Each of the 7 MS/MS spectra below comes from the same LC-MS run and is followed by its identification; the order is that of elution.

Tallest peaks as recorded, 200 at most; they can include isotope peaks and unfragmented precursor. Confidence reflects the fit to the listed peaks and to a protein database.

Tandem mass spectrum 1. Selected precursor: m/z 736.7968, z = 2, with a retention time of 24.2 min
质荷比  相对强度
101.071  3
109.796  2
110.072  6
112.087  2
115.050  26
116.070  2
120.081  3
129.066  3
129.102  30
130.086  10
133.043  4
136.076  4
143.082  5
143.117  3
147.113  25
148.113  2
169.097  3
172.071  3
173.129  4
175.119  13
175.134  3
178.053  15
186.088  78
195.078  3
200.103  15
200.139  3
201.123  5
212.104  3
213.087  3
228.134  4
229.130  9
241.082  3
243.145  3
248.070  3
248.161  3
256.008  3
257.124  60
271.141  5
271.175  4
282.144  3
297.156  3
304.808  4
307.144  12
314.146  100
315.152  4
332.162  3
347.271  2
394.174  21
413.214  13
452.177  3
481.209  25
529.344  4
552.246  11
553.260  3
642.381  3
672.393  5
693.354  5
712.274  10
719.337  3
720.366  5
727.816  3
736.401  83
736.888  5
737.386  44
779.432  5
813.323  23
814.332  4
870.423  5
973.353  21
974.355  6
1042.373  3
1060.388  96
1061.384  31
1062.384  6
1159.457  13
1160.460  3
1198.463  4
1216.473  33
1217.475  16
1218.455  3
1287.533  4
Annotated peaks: 101.07 (int(AG-CO)), 115.05 (b1), 129.07 (int(AG)), 129.10 (y1-H2O), 130.09 (y1-NH3), 133.04 (imm. C(cam)), 143.08 (int(AA)), 147.11 (y1), 186.09 (b2), 200.10 (int(AAG)), 228.13 (int(AGV)), 229.13 (a3), 248.07 (int(SC[+57.0215])), 257.12 (b3), 307.14 (y2), 314.15 (b4), 315.15 (b4 13C), 394.17 (y3), 413.21 (b5), 481.21 (y4), 552.25 (y5), 712.27 (y6), 813.32 (y7), 814.33 (y7 13C), 973.35 (y8), 974.36 (y8 13C), 1042.37 (y9-H2O), 1060.39 (y9), 1061.38 (y9 13C), 1062.38 (y9 13C2), 1159.46 (y10), 1160.46 (y10 13C), 1198.46 (y11-H2O), 1216.47 (y11), 1217.48 (y11 13C)
Proposed peptides:
  [+43.0058]-AAAGVSC[+57.0215]TC[+57.0215]ASSC[+57.0215]K (near certain, 99%)
Theoretical neutral mass: 1471.5854 Da
Matched intensity: 71%
Neutral mass: 1471.579 Da
Residues whose order the peaks leave open: none

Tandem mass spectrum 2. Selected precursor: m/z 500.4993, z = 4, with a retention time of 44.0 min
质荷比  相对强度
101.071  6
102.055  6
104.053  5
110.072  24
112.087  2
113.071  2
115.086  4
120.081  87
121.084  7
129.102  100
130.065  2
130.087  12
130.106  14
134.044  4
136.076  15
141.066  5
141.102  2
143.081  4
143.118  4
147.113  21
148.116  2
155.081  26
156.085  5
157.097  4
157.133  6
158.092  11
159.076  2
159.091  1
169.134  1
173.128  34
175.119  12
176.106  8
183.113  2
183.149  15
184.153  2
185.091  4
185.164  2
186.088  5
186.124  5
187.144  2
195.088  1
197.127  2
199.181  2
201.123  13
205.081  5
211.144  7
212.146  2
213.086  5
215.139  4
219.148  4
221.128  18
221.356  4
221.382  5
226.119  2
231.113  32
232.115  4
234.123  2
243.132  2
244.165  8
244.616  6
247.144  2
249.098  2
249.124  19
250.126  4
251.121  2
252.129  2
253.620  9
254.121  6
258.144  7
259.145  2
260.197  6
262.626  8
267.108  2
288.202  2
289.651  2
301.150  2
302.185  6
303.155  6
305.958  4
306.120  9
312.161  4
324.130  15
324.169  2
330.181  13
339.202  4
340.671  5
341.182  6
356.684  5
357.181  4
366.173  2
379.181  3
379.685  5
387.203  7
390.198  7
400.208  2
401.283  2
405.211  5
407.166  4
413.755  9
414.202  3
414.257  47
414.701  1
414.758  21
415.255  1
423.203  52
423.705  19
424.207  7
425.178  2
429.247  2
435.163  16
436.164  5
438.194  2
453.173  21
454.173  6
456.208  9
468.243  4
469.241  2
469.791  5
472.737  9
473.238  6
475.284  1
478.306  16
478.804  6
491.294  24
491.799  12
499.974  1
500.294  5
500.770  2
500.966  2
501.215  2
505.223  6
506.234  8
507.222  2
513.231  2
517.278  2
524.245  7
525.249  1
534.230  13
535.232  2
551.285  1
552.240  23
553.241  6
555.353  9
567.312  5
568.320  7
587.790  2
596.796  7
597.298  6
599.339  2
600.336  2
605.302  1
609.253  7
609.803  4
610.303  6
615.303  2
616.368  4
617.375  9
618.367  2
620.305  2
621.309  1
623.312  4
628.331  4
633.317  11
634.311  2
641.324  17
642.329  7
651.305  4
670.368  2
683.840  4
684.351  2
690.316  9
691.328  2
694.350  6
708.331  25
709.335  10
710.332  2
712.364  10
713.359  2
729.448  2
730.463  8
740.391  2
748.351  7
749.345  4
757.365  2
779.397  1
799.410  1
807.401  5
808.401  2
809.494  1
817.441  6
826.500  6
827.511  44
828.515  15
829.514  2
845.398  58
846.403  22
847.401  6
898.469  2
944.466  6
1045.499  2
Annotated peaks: 102.06 (a1), 110.07 (imm. H), 120.08 (imm. F), 121.08 (imm. F 13C), 134.04 (y1), 159.08 (a2), 205.08 (y2), 301.15 (int(KDG)), 306.12 (b3-H2O), 324.13 (b3), 341.18 (int(PDK)), 390.20 (y4), 405.21 (int(GVFT)), 414.20 (y8-H2O²⁺), 414.70 (y8-H2O²⁺ 13C), 423.20 (y8²⁺), 423.71 (y8²⁺ 13C), 424.21 (y8²⁺ 13C2), 425.18 (a4), 429.25 (int(KDGK)), 435.16 (b4-H2O), 436.16 (b4-H2O 13C), 453.17 (b4), 454.17 (b4 13C), 456.21 (int(PDKD)), 472.74 (y9²⁺), 473.24 (y9²⁺ 13C), 505.22 (y5), 513.23 (int(PDKDG)), 524.25 (a5), 525.25 (a5 13C), 534.23 (b5-H2O), 535.23 (b5-H2O 13C), 552.24 (b5), 553.24 (b5 13C), 587.79 (y11-H2O²⁺), 596.80 (y11²⁺), 597.30 (y11²⁺ 13C), 615.30 (y6-H2O), 623.31 (a6), 633.32 (y6), 641.32 (int(PDKDGK)), 642.33 (int(PDKDGK) 13C), 651.31 (b6), 683.84 (b13²⁺), 690.32 (b7-H2O), 708.33 (b7), 709.34 (b7 13C), 710.33 (b7 13C2), 748.35 (y7), 807.40 (b8), 808.40 (b8 13C), 845.40 (y8), 846.40 (y8 13C), 847.40 (y8 13C2), 944.47 (y9)
Proposed peptides:
  EGHEVVGVFTVPDKDGKAD (near certain, 99%)
Theoretical neutral mass: 1997.9694 Da
Matched intensity: 38%
Neutral mass: 1997.968 Da
Residues whose order the peaks leave open: E1-H3, F9-T10, G16-K17

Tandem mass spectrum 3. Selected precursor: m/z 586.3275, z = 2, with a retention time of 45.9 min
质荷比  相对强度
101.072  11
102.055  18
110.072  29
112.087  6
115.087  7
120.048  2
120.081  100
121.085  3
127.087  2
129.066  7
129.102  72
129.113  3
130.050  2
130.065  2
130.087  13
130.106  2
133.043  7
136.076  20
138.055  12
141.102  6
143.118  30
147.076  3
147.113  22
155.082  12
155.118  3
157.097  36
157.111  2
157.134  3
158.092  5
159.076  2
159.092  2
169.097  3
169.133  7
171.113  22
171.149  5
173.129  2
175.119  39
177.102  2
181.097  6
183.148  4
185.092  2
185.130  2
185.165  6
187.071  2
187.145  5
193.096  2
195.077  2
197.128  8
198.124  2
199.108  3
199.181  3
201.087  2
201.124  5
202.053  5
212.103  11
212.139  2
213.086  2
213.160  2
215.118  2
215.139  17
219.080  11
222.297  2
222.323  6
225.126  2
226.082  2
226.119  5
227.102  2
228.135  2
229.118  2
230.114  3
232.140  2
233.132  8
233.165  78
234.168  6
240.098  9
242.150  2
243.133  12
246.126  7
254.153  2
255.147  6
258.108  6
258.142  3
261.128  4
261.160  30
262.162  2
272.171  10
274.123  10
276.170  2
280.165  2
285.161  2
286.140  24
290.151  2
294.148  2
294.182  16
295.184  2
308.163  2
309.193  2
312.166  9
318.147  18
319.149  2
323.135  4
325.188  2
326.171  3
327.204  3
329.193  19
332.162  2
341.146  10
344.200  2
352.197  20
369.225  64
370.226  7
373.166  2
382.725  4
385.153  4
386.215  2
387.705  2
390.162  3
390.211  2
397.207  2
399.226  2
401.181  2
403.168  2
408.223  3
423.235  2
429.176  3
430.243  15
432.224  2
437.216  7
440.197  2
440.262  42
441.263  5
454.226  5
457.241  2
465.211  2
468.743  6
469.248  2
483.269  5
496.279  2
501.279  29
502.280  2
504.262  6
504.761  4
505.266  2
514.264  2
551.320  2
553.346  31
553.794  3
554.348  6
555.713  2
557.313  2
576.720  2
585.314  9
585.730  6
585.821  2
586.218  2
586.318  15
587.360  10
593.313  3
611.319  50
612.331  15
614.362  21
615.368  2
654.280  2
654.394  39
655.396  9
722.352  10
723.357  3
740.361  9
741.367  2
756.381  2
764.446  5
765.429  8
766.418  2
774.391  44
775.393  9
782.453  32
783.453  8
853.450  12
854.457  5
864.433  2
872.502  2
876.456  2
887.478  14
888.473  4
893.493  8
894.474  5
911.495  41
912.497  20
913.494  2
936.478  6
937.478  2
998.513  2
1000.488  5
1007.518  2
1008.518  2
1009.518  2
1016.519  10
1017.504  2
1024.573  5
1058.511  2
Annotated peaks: 101.07 (imm. Q), 102.06 (imm. E), 112.09 (imm. R-NH3), 120.08 (imm. F), 121.09 (imm. F 13C), 129.11 (imm. R), 158.09 (y1-NH3), 175.12 (y1), 233.17 (a2), 234.17 (a2 13C), 255.15 (y2-NH3), 261.16 (b2), 262.16 (b2 13C), 272.17 (y2), 352.20 (y3-NH3), 369.23 (y3), 370.23 (y3 13C), 382.73 (y7-H2O²⁺), 423.24 (y4-NH3), 440.26 (y4), 441.26 (y4 13C), 553.35 (y5), 554.35 (y5 13C), 654.39 (y6), 655.40 (y6 13C), 764.45 (y7-H2O), 765.43 (y7-NH3), 782.45 (y7), 783.45 (y7 13C), 893.49 (y8-H2O), 894.47 (y8-NH3), 911.50 (y8), 912.50 (y8 13C), 913.49 (y8 13C2), 1024.57 (y9)
Proposed peptides:
  FLEQTLAPPR (near certain, 99%)
Theoretical neutral mass: 1170.6397 Da
Matched intensity: 39%
Neutral mass: 1170.640 Da
Residues whose order the peaks leave open: none

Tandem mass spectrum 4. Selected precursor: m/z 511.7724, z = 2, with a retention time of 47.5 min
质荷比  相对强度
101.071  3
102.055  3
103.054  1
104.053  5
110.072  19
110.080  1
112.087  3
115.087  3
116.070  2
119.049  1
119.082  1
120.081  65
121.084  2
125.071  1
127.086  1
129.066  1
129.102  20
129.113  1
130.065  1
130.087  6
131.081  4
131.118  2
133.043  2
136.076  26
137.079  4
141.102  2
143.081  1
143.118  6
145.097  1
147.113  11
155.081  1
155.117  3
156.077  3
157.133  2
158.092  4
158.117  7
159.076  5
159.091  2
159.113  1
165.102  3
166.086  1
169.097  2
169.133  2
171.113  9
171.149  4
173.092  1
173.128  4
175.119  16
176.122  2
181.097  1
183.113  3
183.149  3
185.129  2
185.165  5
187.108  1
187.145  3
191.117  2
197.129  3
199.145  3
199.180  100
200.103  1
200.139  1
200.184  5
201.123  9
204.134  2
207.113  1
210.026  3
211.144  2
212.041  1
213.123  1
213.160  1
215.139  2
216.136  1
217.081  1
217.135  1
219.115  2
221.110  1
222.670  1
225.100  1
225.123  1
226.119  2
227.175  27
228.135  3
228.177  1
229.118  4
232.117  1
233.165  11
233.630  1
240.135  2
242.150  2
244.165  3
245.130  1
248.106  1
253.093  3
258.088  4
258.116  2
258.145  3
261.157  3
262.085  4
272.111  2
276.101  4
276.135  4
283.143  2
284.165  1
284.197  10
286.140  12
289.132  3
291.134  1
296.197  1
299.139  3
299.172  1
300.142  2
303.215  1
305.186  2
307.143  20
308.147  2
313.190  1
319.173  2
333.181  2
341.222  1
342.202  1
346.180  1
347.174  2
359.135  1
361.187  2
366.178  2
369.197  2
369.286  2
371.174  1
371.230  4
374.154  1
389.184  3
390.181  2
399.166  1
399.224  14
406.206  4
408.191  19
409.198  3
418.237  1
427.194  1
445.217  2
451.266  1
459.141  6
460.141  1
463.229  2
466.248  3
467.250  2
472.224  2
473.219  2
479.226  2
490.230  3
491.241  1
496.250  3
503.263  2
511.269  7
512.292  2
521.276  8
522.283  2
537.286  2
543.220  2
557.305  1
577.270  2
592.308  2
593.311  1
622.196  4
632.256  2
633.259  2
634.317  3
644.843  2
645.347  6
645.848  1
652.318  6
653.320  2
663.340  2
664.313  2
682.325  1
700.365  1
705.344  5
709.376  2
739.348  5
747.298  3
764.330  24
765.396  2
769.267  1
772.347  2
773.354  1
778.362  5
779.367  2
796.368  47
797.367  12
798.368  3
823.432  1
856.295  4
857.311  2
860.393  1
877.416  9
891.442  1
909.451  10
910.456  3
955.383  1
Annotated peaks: 104.05 (imm. M), 129.10 (y1-H2O), 130.09 (y1-NH3), 133.04 (imm. C(cam)), 147.11 (y1), 199.18 (a2), 200.18 (a2 13C), 227.18 (b2), 228.18 (b2 13C), 240.14 (int(LGS-H2O)), 258.09 (int(GSM-H2O)), 258.15 (int(LGS)), 276.10 (int(GSM)), 284.20 (b3), 289.13 (y2-H2O), 307.14 (y2), 308.15 (y2 13C), 346.18 (int(MLT)), 371.23 (b4), 389.18 (int(LGSM)), 390.18 (y3-H2O), 408.19 (y3), 409.20 (y3 13C), 503.26 (prec-NH3²⁺), 521.28 (y4), 522.28 (y4 13C), 652.32 (y5), 653.32 (y5 13C), 739.35 (y6), 778.36 (y7-H2O), 779.37 (y7-H2O 13C), 796.37 (y7), 797.37 (y7 13C), 798.37 (y7 13C2), 891.44 (y8-H2O), 909.45 (y8), 910.46 (y8 13C)
Proposed peptides:
  LLGSMLTC[+57.0215]K (near certain, 99%)
Theoretical neutral mass: 1021.5300 Da
Matched intensity: 41%
Neutral mass: 1021.530 Da
Residues whose order the peaks leave open: none

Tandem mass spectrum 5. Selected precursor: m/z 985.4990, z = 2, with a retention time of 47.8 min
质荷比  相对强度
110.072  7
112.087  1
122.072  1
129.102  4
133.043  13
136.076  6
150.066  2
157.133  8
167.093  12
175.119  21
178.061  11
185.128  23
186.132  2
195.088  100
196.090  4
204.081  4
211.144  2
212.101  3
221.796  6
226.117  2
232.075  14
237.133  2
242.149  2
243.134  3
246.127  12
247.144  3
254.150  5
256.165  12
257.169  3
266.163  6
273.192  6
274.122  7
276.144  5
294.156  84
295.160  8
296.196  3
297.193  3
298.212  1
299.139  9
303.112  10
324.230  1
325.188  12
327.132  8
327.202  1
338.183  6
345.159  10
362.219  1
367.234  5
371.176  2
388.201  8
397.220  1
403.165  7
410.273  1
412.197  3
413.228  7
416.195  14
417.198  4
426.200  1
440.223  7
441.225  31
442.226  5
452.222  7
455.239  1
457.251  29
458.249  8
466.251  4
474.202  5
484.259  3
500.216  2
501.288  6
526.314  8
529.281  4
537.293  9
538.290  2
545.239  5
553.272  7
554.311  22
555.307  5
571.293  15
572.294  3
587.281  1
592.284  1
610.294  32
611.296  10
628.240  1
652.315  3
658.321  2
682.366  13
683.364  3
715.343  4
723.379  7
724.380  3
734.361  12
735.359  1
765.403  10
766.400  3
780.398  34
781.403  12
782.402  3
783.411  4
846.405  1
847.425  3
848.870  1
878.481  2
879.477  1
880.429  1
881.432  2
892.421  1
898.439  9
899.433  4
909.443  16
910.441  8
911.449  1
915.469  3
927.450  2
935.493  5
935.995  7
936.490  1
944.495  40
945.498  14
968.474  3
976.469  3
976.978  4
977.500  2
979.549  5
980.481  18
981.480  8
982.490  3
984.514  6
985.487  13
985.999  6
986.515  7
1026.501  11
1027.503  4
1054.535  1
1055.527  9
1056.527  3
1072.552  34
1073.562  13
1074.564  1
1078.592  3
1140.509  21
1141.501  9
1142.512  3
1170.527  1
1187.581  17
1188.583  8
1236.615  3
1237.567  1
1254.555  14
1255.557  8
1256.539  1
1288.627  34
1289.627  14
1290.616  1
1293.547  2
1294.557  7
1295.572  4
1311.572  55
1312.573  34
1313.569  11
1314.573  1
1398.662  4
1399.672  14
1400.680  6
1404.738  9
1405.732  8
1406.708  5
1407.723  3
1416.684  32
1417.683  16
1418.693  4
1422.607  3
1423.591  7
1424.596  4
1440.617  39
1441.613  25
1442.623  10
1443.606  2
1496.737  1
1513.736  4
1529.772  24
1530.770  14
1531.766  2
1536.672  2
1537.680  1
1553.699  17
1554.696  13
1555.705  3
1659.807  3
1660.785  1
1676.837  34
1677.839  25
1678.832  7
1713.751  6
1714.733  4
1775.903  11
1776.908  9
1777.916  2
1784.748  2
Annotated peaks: 110.07 (imm. H), 112.09 (imm. R-NH3), 136.08 (imm. Y), 175.12 (y1), 211.14 (int(PI)), 212.10 (int(NP)), 226.12 (int(QP)), 242.15 (int(LQ)), 266.16 (a2), 276.14 (b2-H2O), 294.16 (b2), 295.16 (b2 13C), 413.23 (a3), 440.22 (y4-NH3), 441.23 (b3), 442.23 (b3 13C), 457.25 (y4), 526.31 (a4), 553.27 (b9-H2O²⁺), 554.31 (b4), 571.29 (y5), 572.29 (y5 13C), 682.37 (b5), 683.36 (b5 13C), 734.36 (y6), 735.36 (y6 13C), 783.41 (b6), 880.43 (b7-H2O), 898.44 (b7), 944.50 (y8), 945.50 (y8 13C), 1026.50 (b8), 1027.50 (b8 13C), 1055.53 (y9-NH3), 1056.53 (y9-NH3 13C), 1072.55 (y9), 1073.56 (y9 13C), 1074.56 (y9 13C2), 1187.58 (y10), 1188.58 (y10 13C), 1288.63 (y11), 1289.63 (y11 13C), 1398.66 (y12-H2O), 1399.67 (y12-NH3), 1400.68 (y12-NH3 13C), 1416.68 (y12), 1417.68 (y12 13C), 1418.69 (y12 13C2), 1513.74 (b12), 1529.77 (y13), 1530.77 (y13 13C), 1531.77 (y13 13C2), 1659.81 (y14-NH3), 1676.84 (y14), 1677.84 (y14 13C), 1678.83 (y14 13C2)
Proposed peptides:
  [+43.0058]-HLFLQTDQPIYNPGQR (near certain, 99%)
Theoretical neutral mass: 1968.9806 Da
Matched intensity: 40%
Neutral mass: 1968.983 Da
Residues whose order the peaks leave open: H1-L2, P9-I10, P13-Q15

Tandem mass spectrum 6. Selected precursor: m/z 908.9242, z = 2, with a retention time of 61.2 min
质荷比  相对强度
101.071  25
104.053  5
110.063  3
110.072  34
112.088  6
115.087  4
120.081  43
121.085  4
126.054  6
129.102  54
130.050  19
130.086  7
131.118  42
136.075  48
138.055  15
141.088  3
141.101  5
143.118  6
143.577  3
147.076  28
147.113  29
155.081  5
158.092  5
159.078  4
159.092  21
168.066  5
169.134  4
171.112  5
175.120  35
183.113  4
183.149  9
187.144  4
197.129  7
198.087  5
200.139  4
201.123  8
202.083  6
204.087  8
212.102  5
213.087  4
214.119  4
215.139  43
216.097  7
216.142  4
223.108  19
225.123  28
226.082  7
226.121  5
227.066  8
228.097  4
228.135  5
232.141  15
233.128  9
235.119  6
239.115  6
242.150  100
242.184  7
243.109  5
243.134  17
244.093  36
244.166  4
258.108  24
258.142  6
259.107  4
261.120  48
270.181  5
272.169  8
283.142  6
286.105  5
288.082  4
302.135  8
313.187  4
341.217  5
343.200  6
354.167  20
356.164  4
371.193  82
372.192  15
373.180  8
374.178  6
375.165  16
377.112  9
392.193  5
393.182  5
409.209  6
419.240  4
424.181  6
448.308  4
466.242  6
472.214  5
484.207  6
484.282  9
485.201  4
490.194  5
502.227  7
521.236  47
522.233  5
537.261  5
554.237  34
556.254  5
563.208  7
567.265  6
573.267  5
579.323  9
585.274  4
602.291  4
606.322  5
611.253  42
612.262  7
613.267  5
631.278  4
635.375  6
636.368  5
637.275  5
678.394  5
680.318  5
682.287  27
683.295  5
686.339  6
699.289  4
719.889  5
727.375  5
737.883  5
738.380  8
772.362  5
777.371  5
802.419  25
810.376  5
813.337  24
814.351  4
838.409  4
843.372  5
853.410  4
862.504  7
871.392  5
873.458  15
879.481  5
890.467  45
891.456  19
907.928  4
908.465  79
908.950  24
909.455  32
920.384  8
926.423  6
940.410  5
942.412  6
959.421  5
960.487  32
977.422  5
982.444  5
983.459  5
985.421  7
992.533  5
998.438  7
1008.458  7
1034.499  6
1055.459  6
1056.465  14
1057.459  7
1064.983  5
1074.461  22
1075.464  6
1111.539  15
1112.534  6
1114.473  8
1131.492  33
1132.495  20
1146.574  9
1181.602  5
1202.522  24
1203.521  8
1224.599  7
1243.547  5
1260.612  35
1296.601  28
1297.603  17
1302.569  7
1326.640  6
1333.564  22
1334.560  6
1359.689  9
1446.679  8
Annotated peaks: 101.07 (imm. Q), 104.05 (imm. M), 110.07 (imm. H), 120.08 (imm. F), 121.09 (imm. F 13C), 130.05 (y1-NH3), 136.08 (imm. Y), 147.08 (y1), 155.08 (int(GP)), 212.10 (int(GPG)), 213.09 (int(DP)), 215.14 (int(EL-CO)), 216.14 (int(EL-CO) 13C), 225.12 (b2-NH3), 242.15 (b2), 243.11 (y2-H2O), 243.13 (int(EL)), 244.09 (y2-NH3), 258.11 (int(QE)), 261.12 (y2), 283.14 (int(AGPG)), 343.20 (a3), 354.17 (b3-NH3), 371.19 (b3), 372.19 (b3 13C), 375.17 (int(PYN)), 424.18 (y3), 484.28 (b4), 490.19 (int(DPYN)), 521.24 (y4), 554.24 (int(PGHFD)), 843.37 (y15-H2O²⁺), 920.38 (y7), 1034.50 (b10), 1074.46 (y9), 1075.46 (y9 13C), 1131.49 (y10), 1132.50 (y10 13C), 1202.52 (y11), 1203.52 (y11 13C), 1296.60 (b12), 1297.60 (b12 13C), 1333.56 (y12), 1334.56 (y12 13C)
Proposed peptides:
  LQELMAGPGHFDPYNQ (near certain, 99%)
Theoretical neutral mass: 1815.8250 Da
Matched intensity: 43%
Neutral mass: 1815.834 Da
Residues whose order the peaks leave open: L1-Q2, P8-G9, F11-D12

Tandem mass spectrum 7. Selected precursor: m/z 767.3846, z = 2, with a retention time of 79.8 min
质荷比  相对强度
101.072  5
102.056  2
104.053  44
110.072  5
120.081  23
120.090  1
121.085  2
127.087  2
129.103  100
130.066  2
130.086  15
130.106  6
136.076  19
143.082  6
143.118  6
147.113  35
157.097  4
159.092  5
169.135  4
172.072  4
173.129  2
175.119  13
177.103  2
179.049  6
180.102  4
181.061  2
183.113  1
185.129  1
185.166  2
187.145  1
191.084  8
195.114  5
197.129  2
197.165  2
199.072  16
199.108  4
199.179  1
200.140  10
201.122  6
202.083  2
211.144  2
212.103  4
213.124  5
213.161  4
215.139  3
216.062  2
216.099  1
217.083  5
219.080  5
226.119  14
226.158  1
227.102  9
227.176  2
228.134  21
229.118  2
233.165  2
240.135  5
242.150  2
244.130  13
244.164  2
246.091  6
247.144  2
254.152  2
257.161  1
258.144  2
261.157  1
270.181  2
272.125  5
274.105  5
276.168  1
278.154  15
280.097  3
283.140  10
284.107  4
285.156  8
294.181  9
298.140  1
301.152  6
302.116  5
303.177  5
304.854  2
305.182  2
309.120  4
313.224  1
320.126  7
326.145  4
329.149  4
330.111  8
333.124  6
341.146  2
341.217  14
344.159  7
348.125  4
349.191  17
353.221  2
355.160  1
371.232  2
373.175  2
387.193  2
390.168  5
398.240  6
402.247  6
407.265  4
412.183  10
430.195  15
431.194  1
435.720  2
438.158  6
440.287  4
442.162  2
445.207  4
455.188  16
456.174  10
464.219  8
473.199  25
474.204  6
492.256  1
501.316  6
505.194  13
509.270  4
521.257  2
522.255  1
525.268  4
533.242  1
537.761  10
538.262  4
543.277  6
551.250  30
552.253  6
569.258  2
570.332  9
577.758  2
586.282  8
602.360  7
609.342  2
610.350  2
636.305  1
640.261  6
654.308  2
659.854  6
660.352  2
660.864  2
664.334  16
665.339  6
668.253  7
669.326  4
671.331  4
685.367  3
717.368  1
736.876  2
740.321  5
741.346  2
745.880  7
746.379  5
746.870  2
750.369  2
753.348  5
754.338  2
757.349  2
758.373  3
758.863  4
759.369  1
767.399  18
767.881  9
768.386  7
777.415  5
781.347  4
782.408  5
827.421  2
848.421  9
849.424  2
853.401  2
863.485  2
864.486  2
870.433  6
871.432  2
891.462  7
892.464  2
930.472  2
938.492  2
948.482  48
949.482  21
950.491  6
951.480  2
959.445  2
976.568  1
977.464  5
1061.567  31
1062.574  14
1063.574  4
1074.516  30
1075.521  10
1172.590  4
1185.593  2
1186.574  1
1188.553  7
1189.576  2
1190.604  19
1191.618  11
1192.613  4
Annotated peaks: 102.06 (imm. E), 104.05 (imm. M), 129.10 (y1-H2O), 130.09 (y1-NH3), 130.11 (y1-H2O 13C), 147.11 (y1), 216.06 (b2), 274.11 (int(SDA)), 278.15 (y2), 285.16 (int(IGN)), 326.15 (b3-H2O), 341.22 (int(NII)), 344.16 (b3), 349.19 (y3), 353.22 (int(KEI-H2O)), 355.16 (int(DKE-H2O)), 371.23 (int(KEI)), 373.18 (int(DKE)), 398.24 (int(IGNI)), 435.72 (b8²⁺), 445.21 (a4), 455.19 (b4-H2O), 456.17 (b4-NH3), 464.22 (y4), 473.20 (b4), 474.20 (b4 13C), 533.24 (y5-H2O), 551.25 (y5), 552.25 (y5 13C), 569.26 (b5-NH3), 586.28 (b5), 659.85 (y12²⁺), 660.35 (y12²⁺ 13C), 664.33 (y6), 665.34 (y6 13C), 717.37 (y13²⁺), 740.32 (b7-NH3), 757.35 (b7), 758.37 (prec-H2O²⁺), 758.86 (prec-NH3²⁺), 759.37 (prec-NH3²⁺ 13C), 777.42 (y7), 853.40 (b8-NH3), 870.43 (b8), 871.43 (b8 13C), 891.46 (y8), 892.46 (y8 13C), 930.47 (y9-H2O), 948.48 (y9), 949.48 (y9 13C), 950.49 (y9 13C2), 1061.57 (y10), 1062.57 (y10 13C), 1063.57 (y10 13C2), 1172.59 (y11-H2O), 1190.60 (y11), 1191.62 (y11 13C), 1192.61 (y11 13C2)
Proposed peptides:
  [+43.0058]-GDKEIGNIISDAMK (near certain, 99%)
Theoretical neutral mass: 1532.7505 Da
Matched intensity: 48%
Neutral mass: 1532.755 Da
Residues whose order the peaks leave open: none

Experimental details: Taxon: Homo sapiens. Conditions of this sample: material: liver tissue; method: LC-MS/MS, Q Exactive HF. Note that fragmentation was by HCD.